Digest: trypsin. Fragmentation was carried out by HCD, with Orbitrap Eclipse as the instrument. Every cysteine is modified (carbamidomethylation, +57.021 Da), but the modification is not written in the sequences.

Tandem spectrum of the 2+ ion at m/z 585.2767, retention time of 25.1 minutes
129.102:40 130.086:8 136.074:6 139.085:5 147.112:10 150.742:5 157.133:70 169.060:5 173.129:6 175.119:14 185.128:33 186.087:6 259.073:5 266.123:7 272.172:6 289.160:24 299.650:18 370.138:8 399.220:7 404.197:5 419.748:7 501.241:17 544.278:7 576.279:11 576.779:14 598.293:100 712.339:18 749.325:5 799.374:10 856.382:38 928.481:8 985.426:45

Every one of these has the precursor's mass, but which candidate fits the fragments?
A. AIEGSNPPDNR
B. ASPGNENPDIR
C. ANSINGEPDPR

A. Matched b and y ions: 11 for A, 1 for B and 3 for C.

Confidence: 99%
Explained peaks:
m/z 157.13: a2
m/z 175.12: y1
m/z 185.13: b2
m/z 289.16: y2
m/z 299.65: y5²⁺
m/z 404.20: y3
m/z 501.24: y4
m/z 576.28: precursor-H2O²⁺
m/z 576.78: precursor-NH3²⁺
m/z 598.29: y5
m/z 712.34: y6
m/z 799.37: y7
m/z 856.38: y8
m/z 985.43: y9